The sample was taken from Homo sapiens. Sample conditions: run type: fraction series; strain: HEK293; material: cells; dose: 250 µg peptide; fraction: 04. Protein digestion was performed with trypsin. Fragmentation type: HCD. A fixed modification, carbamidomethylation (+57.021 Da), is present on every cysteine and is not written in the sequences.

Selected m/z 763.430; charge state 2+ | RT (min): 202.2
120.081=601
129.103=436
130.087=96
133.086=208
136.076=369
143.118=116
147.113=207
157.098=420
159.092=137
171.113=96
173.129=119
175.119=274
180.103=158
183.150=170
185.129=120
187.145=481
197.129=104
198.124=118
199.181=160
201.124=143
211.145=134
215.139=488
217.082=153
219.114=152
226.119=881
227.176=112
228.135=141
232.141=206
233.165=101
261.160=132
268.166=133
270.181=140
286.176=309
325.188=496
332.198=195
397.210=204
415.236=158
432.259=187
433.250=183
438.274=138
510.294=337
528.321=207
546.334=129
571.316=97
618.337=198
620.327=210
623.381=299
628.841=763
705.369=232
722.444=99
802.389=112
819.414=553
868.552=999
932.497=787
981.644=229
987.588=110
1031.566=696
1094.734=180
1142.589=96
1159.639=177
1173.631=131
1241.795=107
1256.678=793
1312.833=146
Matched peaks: 129.103 (a1); 157.098 (b1); 159.092 (immonium W); 175.119 (y1); 232.141 (y2); 270.181 (b2); 325.188 (PQV internal); 415.236 (y4-NH3); 432.259 (y4); 438.274 (LPQV internal); 571.316 (y10-H2O^2); 618.337 (y5); 620.327 (y11-NH3^2); 628.841 (y11^2); 705.369 (y6); 802.389 (y7-NH3); 819.414 (y7); 932.497 (y8); 1031.566 (y9); 1142.589 (y10-NH3); 1256.678 (y11)
Top hit: (carb)-LLPQVLNSWSIGR (almost certain)
Elemental formula: C69H112N20O19 | Taxon: Homo sapiens | Neutral mass: 1524.845 Da